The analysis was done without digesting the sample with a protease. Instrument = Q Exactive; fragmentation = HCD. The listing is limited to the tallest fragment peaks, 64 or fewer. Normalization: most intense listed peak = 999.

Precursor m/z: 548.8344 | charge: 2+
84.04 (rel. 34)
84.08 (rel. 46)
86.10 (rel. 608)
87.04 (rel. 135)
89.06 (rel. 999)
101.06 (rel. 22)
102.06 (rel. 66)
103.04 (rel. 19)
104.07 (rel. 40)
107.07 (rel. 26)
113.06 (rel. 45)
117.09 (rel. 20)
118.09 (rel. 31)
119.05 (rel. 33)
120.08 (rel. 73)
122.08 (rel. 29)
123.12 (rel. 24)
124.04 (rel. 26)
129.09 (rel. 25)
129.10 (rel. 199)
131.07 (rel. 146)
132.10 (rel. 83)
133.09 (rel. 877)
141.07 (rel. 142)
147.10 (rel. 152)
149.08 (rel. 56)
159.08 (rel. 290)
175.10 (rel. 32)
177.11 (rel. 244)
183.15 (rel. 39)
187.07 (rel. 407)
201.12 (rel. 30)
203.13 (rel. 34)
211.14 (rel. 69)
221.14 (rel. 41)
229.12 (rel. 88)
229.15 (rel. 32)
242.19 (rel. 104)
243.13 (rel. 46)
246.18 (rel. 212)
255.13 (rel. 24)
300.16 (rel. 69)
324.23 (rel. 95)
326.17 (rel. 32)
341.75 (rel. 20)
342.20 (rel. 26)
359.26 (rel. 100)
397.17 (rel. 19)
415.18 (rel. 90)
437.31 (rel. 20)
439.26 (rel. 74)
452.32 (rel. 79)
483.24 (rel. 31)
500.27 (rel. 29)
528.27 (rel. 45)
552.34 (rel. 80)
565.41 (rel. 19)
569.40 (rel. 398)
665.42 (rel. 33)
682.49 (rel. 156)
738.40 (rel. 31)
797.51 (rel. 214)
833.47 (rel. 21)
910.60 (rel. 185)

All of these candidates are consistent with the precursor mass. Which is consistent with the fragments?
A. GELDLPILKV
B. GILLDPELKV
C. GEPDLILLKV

Pick A, GELDLPILKV. Number of matched b and y ions: 13 for A, 4 for B and 6 for C.

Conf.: 0.99
Interpreted peaks:
86.10,immonium L/I
187.07,b2
569.40,y5
159.08,a2
797.51,y7
246.18,y2
910.60,y8
682.49,y6
359.26,y3
324.23,internal LPI
415.18,b4
452.32,internal PILK
439.26,internal LDLP
300.16,b3
102.06,immonium E
84.08,immonium K-NH3
528.27,b5
84.04,immonium E-H2O
229.15,y2-NH3
326.17,internal DLP
738.40,b7
118.09,y1
500.27,a5
342.20,internal LDL
833.47,b8-H2O
341.75,y6++
437.31,internal LPIL
397.17,b4-H2O